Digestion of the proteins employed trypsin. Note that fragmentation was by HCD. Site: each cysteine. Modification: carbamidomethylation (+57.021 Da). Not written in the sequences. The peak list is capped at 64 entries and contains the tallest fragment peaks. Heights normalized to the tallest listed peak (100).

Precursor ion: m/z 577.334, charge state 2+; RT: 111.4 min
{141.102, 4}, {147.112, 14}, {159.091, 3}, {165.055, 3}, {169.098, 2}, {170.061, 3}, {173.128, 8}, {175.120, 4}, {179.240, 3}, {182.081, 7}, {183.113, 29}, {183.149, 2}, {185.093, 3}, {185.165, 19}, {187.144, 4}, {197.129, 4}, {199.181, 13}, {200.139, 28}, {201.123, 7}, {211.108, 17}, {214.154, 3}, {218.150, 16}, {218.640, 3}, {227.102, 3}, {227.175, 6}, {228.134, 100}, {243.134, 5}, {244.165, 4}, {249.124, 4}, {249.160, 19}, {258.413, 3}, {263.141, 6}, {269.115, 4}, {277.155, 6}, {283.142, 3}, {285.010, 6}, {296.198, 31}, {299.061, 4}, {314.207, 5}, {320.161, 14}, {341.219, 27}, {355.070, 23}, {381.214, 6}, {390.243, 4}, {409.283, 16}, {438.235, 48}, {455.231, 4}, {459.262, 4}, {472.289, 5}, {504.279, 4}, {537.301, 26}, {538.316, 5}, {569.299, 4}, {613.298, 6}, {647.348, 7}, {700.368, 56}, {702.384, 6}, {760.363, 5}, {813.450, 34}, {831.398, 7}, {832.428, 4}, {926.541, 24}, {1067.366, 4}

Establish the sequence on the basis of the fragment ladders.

The neutral mass is 1152.653 Da for the 2+ precursor at m/z 577.334.

Stepping through the y ions from the C-terminus, beginning from water plus a proton (19.018):
y1 147.112: +128.094 = K
y2 218.150: +71.038 = A
y3 381.214: +163.064 = Y
y4 438.235: +57.021 = G
y5 537.301: +99.066 = V
y6 700.368: +163.067 = Y
y7 813.450: +113.082 = L/I
y8 926.541: +113.091 = L/I
The whole peptide (MH+) lies 227.12 above the last y ion, matching a mass that would fit A + R, or L/I + N, or Q + V

b ions read from the N-terminal end; the starting point is a proton (1.007):
b2 228.134: +227.127 = a mass that would fit A + R, or L/I + N, or Q + V
b3 341.219: +113.085 = L/I

Together the steps give [227.127 Da]LLYVGYAK, with each open stretch written as its mass. Leu and Ile weigh the same, so both are written L.

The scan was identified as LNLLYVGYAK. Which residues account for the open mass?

227.127: LN, 227.127 by calculation
The whole peptide comes to 1152.654 Da, against 1152.653 measured.

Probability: 99%
What each peak is: {"y1": 147.112, "y2": 218.150, "y3": 381.214, "y4": 438.235, "y5": 537.301, "y6": 700.368, "y7": 813.450, "y8": 926.541, "b2": 228.134, "b3": 341.219, "y2-NH3": 201.123, "b2-NH3": 211.108, "a2": 200.139, "internal LL-CO": 199.181, "internal LL": 227.175, "internal LY-CO": 249.160, "internal YV": 263.141, "internal LY": 277.155, "internal YVG": 320.161, "internal NLLY": 504.279}